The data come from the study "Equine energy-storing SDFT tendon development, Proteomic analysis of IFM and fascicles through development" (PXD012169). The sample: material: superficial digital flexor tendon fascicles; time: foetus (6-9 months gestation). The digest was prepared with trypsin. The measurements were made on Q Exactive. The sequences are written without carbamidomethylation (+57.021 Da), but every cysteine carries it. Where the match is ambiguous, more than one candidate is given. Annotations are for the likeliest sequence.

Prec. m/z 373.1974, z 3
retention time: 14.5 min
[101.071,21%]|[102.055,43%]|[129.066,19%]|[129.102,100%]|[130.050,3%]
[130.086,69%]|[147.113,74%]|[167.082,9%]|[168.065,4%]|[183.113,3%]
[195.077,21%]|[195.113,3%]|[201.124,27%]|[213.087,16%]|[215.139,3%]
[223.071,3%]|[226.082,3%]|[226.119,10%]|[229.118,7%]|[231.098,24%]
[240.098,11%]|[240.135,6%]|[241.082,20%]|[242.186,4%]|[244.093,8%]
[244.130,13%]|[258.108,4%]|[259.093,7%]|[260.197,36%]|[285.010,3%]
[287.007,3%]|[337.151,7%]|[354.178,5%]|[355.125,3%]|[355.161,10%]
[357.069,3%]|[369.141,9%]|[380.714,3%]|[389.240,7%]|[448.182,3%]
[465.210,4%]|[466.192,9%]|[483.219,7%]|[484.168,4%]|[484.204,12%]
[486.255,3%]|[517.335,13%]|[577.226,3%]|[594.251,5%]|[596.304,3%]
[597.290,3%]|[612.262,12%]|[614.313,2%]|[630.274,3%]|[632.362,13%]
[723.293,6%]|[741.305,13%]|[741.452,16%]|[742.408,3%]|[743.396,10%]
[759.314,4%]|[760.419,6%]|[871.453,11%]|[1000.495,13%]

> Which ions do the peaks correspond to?
147.113 y1, 260.197 y2, 389.240 y3, 517.335 y4, 632.362 y5, 760.419 y6, 380.714 y6(2+), 229.118 b2, 129.102 y1-18, 130.086 y1-17, 242.186 y2-18, 742.408 y6-18, 743.396 y6-17, 871.453 y7-18, 1000.495 y8-18, 201.124 a2, 486.255 int DKEI, 101.071 imm(Q), 102.055 imm(E)

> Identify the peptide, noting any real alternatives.
VEEQDKEIK
ID confidence: very strong

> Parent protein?
Collagen alpha-1(XIV) chain (COL14A1, A0A9L0RD15), residues 338 to 346.